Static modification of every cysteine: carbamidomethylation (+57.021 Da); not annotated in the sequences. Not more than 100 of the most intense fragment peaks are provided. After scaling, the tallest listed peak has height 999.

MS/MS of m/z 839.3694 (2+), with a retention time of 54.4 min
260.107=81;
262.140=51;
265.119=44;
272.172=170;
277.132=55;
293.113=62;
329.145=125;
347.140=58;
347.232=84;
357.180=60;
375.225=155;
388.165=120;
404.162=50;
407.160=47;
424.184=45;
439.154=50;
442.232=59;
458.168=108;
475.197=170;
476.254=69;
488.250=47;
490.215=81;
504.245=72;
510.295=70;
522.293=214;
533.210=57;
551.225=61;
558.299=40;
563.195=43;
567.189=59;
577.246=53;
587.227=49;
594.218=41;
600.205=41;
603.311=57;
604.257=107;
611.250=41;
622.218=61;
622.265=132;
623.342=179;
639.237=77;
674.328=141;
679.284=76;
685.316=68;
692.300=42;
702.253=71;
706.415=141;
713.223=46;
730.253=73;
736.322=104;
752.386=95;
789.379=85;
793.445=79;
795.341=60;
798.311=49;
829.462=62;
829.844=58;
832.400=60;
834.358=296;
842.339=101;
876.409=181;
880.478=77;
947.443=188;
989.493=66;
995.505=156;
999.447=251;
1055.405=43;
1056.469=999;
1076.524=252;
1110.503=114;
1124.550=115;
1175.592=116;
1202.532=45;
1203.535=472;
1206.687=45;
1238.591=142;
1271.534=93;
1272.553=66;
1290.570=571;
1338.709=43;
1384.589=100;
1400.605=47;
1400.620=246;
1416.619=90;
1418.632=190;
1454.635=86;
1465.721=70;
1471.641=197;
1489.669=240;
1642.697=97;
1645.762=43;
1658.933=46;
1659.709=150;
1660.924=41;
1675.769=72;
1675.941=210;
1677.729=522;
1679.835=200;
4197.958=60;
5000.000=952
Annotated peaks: y2 +DK (262.140); y3 +L (375.225); y4 +F (522.293); y5 +T (623.342); y6 +E (752.386); y8 +CS (999.447); y9 +G (1056.469); y10 +F (1203.535); y11 +S (1290.570); y12 +Q (1418.632); y13 +A (1489.669); b3 +GMA (260.107); b4 +Q (388.165); b5 +S (475.197); b6 +F (622.265); b7 +G (679.284); b10 +CSE (1055.405); y11-H2O (1272.553); y12-H2O (1400.620); y13-H2O (1471.641); y13-H2O++ (736.322); b5-NH3 (458.168); b6-H2O (604.257); prec (1677.729)
Sequences that fit:
1. GMAQSFGCSETFLDK	0.99
Chemical formula: C71H108N18O25S2; Monoisotopic mass: 1676.7174 Da; Mass error: +4.1 ppm; Intensity explained: 43%; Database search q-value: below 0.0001; Precursor neutral mass: 1676.724 Da; Residues the ladder does not order: G1-M2, C8-S9, D14-K15

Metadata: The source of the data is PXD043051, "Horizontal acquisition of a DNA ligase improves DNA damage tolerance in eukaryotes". Sample: Adineta vaga. Sample details: material: whole animal soluble protein extract. The enzyme used for digestion was trypsin. The data come from timsTOF Pro.